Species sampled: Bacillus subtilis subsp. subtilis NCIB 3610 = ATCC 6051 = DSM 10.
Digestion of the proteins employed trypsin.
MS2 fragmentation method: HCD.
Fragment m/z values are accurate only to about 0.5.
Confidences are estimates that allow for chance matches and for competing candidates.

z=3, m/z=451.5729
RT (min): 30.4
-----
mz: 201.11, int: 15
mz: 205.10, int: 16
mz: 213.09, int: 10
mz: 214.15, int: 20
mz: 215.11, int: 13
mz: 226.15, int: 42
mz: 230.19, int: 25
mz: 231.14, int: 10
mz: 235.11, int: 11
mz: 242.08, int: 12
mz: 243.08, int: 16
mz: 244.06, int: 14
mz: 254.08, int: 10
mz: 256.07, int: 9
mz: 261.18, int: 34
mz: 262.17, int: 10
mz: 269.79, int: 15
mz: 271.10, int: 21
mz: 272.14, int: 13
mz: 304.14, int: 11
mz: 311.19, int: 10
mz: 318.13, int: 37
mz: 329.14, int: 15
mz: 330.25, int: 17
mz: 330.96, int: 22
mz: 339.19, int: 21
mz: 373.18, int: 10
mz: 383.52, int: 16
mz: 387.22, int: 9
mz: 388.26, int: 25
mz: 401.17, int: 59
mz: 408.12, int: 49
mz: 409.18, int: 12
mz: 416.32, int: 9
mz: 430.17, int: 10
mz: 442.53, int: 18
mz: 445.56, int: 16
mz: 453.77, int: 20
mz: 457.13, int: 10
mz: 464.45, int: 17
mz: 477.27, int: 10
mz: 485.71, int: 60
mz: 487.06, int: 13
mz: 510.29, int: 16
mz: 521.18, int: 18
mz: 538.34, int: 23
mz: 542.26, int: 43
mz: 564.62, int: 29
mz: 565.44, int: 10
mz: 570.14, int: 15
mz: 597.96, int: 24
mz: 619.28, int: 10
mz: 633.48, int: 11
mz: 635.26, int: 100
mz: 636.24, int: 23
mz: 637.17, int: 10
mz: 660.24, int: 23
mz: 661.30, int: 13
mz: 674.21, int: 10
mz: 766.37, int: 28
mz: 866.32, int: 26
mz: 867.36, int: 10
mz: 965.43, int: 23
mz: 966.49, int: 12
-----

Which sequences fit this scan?
1) SATKVTEDLFNK - high, 99%

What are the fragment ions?
  408.12 y3
  521.18 y4
  636.24 y5
  866.32 y7
  965.43 y8
  597.96 y10²⁺
  633.48 y11²⁺
  243.08 y2-H2O
  261.18 y2 or y4²⁺
  445.56 parent-H2O³⁺
  409.18 y3+i
  637.17 y5+i
  867.36 y7+i
  966.49 y8+i

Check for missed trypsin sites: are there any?
The missed-cleavage count is 1, with no cut after K4.